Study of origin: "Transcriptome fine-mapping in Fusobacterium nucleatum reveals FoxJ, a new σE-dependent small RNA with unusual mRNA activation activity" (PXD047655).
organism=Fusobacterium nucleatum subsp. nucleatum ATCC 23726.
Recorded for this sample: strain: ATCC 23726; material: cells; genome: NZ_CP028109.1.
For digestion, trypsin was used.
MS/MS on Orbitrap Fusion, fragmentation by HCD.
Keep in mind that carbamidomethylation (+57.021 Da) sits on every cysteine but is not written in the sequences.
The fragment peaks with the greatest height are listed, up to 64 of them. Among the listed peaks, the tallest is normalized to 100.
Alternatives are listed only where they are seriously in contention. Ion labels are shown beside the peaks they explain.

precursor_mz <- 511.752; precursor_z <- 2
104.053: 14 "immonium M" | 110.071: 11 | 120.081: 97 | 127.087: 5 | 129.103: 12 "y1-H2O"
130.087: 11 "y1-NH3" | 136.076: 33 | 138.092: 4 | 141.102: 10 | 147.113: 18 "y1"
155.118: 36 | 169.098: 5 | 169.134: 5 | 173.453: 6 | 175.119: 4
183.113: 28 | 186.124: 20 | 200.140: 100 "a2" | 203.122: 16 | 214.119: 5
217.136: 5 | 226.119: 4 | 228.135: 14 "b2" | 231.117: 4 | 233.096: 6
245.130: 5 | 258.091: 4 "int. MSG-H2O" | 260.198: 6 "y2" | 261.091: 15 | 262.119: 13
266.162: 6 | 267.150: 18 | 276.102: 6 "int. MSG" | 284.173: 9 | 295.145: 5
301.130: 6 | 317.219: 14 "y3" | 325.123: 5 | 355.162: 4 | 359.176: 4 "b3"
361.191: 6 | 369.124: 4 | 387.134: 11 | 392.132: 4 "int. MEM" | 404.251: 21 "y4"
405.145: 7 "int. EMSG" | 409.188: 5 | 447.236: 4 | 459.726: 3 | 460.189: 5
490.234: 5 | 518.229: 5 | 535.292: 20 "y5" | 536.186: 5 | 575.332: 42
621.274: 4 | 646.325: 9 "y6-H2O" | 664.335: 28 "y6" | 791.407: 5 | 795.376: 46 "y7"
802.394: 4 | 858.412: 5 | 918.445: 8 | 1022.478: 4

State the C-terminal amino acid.
Lysine, i.e. K.

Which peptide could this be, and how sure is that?
NLMEMSGIK (prob. 90%)